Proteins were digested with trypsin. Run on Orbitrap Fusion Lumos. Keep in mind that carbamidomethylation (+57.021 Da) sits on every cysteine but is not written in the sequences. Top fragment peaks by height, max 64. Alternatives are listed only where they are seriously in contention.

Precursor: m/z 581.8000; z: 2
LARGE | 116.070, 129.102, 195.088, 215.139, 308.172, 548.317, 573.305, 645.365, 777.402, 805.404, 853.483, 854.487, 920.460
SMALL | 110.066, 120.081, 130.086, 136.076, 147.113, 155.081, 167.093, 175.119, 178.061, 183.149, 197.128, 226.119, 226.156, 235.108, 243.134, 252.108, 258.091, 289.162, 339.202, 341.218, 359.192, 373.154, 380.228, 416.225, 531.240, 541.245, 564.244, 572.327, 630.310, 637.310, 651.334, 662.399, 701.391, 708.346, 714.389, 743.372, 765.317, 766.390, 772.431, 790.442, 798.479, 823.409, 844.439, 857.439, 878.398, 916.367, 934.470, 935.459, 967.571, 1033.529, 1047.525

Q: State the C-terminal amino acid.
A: P (proline).

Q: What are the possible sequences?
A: ELPGPKPAPCP (99%)

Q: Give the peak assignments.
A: 116.070: y(1), 215.139: a(2), 243.134: b(2), 258.091: y(2)-H2O, 373.154: y(3), 541.245: y(5), 701.391: b(7)-H2O, 766.390: y(7), 772.431: b(8)-H2O, 790.442: b(8), 823.409: y(8), 920.460: y(9), 1047.525: b(10)

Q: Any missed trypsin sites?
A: None present.

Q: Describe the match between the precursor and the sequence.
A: From the calculated m/z, 581.7999, an error of +0.2 ppm follows.